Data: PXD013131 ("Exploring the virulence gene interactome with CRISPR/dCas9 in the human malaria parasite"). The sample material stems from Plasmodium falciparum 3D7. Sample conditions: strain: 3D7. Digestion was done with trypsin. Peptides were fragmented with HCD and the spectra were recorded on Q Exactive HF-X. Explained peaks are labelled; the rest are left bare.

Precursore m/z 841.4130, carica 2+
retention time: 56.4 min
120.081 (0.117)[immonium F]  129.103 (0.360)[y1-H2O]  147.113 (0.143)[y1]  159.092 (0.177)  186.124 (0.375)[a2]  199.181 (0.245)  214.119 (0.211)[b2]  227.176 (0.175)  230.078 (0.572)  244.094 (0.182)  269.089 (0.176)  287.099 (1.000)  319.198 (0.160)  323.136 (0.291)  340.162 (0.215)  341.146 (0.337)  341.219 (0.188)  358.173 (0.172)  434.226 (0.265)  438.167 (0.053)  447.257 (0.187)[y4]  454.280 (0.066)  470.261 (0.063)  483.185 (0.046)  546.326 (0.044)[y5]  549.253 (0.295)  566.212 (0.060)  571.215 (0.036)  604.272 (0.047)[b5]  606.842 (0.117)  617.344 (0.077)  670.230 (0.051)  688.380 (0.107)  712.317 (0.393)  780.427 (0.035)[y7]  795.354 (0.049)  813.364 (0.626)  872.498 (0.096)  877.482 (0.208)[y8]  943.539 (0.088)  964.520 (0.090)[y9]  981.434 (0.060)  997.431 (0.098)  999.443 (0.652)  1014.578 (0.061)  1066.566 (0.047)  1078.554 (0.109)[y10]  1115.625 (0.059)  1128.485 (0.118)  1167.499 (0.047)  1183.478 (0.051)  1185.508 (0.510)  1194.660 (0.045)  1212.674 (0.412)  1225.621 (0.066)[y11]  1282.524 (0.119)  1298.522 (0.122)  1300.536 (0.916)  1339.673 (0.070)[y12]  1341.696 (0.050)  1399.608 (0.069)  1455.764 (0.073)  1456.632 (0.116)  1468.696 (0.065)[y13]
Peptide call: NVENFNSPSFVSVNK (90%)
Error: +0.4 ppm
Bond coverage: 10 of 14
Species: Plasmodium falciparum
Measured neutral mass: 1680.811 Da
Stretches of unproven order: N1-V2, S9-F10, S12-N14
Probably mixed in: IINEPTAAAIAYGLHK (2+), giving 227.176 b2; 341.219 b3; 454.280 y4; 470.261 b4; 617.344 y5; 688.380 y6; 872.498 y8; 943.539 y9; 1014.578 y10; 1115.625 y11; 1212.674 y12; 1455.764 y14